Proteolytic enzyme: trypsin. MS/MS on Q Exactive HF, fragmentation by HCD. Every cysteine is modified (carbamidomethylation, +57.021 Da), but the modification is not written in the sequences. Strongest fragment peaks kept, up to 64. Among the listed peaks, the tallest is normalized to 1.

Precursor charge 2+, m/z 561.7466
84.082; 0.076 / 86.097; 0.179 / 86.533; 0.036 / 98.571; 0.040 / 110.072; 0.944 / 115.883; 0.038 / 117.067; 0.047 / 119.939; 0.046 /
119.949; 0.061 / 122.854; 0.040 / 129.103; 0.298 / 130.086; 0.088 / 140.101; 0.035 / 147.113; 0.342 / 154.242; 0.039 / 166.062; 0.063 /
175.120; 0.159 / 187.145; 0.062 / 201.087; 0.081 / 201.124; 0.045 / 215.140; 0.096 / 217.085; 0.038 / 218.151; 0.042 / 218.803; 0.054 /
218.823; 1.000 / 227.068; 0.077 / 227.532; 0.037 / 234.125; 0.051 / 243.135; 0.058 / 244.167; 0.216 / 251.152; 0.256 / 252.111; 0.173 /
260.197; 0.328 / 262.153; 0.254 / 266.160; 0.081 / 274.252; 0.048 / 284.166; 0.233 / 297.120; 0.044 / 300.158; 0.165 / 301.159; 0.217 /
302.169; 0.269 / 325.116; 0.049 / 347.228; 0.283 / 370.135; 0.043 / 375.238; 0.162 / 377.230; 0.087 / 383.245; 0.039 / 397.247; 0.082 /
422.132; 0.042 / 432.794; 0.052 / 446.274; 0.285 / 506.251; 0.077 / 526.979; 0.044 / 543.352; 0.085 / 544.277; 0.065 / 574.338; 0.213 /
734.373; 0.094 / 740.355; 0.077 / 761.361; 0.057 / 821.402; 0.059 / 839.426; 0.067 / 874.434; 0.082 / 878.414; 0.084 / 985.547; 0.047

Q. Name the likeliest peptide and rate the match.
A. EDGSCQALSR (99%)

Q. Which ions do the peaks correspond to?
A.
Imm-L/I	86.097
y1	175.120
a2	217.085
b2-H2O	227.068
y2	262.153
y3	375.238
y4	446.274
y5	574.338
y6	734.373
y7	821.402
y8	878.414

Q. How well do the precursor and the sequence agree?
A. Error +1.3 ppm vs. calculated m/z 561.7458.